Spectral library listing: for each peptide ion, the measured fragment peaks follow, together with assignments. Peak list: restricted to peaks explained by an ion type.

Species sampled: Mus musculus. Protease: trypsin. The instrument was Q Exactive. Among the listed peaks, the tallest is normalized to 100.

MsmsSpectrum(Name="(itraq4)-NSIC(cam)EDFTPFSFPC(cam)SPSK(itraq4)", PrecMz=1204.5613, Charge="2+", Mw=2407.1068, peaks=[
    (259.152,21,"b1"),
    (291.215,33,"y1"),
    (346.184,41,"b2"),
    (431.272,25,"a3"),
    (459.268,42,"b3"),
    (475.299,100,"y3"),
    (562.330,35,"y4"),
    (819.415,78,"y6"),
    (863.370,64,"b6"),
    (1010.434,22,"b7")
])
ID confidence: 99%